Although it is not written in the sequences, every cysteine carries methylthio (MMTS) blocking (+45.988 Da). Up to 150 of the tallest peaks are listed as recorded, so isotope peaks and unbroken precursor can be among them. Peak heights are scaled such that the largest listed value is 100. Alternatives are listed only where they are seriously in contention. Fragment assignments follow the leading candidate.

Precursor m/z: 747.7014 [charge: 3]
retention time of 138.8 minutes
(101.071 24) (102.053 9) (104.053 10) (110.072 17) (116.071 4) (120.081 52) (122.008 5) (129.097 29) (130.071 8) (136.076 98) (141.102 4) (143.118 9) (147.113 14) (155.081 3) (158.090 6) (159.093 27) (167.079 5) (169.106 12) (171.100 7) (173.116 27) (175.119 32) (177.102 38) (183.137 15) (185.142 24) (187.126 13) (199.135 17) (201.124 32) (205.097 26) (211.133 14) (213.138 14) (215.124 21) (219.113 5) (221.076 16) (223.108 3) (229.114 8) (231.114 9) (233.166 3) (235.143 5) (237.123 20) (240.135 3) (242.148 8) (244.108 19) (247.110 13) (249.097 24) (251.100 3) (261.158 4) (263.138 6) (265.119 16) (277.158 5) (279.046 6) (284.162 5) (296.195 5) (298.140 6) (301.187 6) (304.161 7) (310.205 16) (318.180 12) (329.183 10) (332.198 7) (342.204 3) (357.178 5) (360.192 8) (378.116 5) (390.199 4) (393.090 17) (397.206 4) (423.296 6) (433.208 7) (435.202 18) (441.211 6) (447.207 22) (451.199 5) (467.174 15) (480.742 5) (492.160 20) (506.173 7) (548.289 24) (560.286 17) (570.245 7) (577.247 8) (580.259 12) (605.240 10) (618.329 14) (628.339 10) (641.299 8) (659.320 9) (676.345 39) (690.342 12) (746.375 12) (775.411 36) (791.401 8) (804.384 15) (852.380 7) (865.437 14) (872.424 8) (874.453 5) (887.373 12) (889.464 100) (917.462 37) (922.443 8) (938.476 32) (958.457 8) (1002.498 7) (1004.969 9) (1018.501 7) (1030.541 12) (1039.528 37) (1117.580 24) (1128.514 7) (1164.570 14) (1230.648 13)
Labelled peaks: 101.071: imm. Q, 104.053: imm. M, 120.081: imm. F, 136.076: imm. Y, 158.090: y1-NH3, 175.119: y1, 177.102: a2, 205.097: b2, 304.161: y2, 318.180: b3, 433.208: b4, 435.202: y3, 441.211: internal PNTQ, 548.289: y4, 659.320: y5-NH3, 676.345: y5, 775.411: y6, 938.476: y7, 1039.528: y8
Top hit: GFLDPNTQESLTYVQLMER
ID confidence: 99%
Other candidates: -
Molecular formula: C98H153N25O33S; Theoretical neutral mass: 2240.0783 Da; Mass error: +1.8 ppm; Bonds covered: 11 of 18; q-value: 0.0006; Protein: Desmoplakin spectrin-like domain-containing protein (LOC107050955, A0A8V0Y0I0); Species: Gallus gallus; Residues whose order the peaks leave open: G1-F2, P5-L11

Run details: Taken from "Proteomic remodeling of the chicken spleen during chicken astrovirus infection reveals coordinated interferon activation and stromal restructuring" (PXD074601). Sample: Gallus gallus. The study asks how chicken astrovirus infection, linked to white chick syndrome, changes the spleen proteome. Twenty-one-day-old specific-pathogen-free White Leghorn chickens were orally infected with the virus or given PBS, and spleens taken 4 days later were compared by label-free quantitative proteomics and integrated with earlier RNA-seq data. Proteolysis: trypsin. Mass spectrometer: Q Exactive.